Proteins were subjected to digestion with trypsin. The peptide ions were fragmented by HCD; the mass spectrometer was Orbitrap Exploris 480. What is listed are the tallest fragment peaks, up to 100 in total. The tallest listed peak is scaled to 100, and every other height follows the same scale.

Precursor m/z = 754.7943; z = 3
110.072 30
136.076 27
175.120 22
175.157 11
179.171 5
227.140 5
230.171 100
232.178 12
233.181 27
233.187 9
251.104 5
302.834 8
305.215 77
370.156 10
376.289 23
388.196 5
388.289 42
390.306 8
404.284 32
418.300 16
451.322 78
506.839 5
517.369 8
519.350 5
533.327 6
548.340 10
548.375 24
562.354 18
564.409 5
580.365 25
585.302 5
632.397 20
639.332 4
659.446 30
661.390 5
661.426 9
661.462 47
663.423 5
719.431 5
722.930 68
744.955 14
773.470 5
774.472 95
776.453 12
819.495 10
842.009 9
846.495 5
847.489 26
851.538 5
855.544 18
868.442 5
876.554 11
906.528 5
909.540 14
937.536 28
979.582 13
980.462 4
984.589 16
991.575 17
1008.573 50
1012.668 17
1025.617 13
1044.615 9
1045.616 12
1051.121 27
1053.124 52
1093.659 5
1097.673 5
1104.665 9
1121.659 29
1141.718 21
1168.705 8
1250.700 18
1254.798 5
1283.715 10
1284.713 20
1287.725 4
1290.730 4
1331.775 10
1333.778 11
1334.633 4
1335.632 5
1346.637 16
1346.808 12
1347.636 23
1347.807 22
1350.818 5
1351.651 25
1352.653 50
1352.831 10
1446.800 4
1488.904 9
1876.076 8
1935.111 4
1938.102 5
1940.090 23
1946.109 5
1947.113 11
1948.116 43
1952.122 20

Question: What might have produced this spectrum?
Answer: [+42.0106]-ALK[+304.2071]DYAIEK[+304.2071]EK[+304.2071] (0.99)

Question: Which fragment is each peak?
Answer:
451.32  y1+
580.37  y2+
1012.67  y3+
506.84  y3++
1141.72  y4+
1254.80  y5+
663.42  y6++
1488.90  y7+
744.96  y7++
227.14  b2+
659.45  b3+
774.47  b4+
937.54  b5+
1008.57  b6+
1121.66  b7+
1250.70  b8+
842.01  b9++
906.53  b10++
562.35  y2-H2O+
909.54  a5+
1093.66  a7+
661.43  int(LK[+304.2071]D)
136.08  Imm-Y
305.22  whole tag